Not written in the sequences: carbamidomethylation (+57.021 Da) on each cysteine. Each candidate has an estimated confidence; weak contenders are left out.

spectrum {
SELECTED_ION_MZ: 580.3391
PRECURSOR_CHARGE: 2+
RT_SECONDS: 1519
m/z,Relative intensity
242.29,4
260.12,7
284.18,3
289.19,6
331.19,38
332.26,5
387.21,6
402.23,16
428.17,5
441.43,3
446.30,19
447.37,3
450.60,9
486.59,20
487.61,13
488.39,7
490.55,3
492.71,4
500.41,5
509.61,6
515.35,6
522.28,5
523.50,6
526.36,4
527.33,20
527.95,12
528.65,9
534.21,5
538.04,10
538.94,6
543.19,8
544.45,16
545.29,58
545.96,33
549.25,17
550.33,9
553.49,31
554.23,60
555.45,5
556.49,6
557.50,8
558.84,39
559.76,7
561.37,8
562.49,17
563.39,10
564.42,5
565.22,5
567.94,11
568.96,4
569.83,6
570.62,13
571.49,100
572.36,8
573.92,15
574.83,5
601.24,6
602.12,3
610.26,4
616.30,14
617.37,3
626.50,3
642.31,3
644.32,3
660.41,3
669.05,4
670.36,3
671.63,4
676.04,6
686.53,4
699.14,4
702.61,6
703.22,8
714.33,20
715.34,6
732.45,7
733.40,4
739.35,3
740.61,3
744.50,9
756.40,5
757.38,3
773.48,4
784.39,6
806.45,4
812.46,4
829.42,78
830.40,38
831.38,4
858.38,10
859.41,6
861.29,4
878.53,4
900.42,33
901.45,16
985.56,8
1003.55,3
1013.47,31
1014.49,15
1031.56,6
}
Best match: RTELTLN(+0.98)ALK (prob. 99%)
Elemental formula: C50H90N14O17; Monoisotopic mass: 1158.6608 Da; Share of listed intensity explained: 38%; Bond coverage: 8 of 9
Identified fragments: 260.12 y2 | 331.19 y3 | 428.17 y4-H2O | 446.30 y4 | 447.37 y4 iso1 | 571.49 prec-H2O 2+ | 601.24 b5 | 642.31 y6-H2O | 660.41 y6 | 714.33 b6 | 715.34 b6 iso1 | 756.40 y7-NH3 | 773.48 y7 | 812.46 b7-NH3 | 829.42 b7 | 830.40 b7 iso1 | 900.42 b8 | 901.45 b8 iso1 | 985.56 a9 or y9-H2O | 1003.55 y9 | 1013.47 b9 | 1014.49 b9 iso1

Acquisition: Species sampled: Eubacterium limosum. Recorded for this sample: strain: ATCC 8486; genome: CP019962.1; material: cells; treatment: gamma-butyrobetaine as growth substrate; dose: 50 mM; medium: defined anaerobic low salt medium. Protease for the digest: trypsin. Mass spectrometer: Orbitrap Fusion. The fragment scans are low resolution (about ±0.5 m/z).